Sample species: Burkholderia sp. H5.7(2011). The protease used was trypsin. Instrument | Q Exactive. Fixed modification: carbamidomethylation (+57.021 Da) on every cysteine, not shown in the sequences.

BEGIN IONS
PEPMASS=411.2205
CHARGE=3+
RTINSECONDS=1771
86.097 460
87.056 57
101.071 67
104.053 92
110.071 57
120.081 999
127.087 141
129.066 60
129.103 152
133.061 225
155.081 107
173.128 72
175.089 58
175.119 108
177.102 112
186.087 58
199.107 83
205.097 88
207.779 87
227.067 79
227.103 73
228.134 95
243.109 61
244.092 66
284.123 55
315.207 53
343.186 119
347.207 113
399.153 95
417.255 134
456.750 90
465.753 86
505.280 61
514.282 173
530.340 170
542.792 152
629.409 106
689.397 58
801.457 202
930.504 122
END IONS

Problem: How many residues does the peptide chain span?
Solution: 11 residues.

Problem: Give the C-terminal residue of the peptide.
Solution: K, lysine.

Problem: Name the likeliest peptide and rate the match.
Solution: FGPEGDVLNRK
Confidence in the match: very strong, 99%
Other contenders: -

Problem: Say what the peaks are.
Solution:
417.255	y_3
530.340	y_4
629.409	y_5
315.207	y_5 2+
801.457	y_7
930.504	y_8
465.753	y_8 2+
514.282	y_9 2+
343.186	y_9 3+
542.792	y_10 2+
205.097	b_2
129.103	y_1-H2O
456.750	y_8-H2O 2+
505.280	y_9-H2O 2+
177.102	a_2
127.087	int. GP-CO
155.081	int. GP
199.107	int. PE-CO
227.103	int. PE
228.134	int. LN
284.123	int. GPE
399.153	int. PEGD
86.097	immonium L/I
87.056	immonium N
120.081	immonium F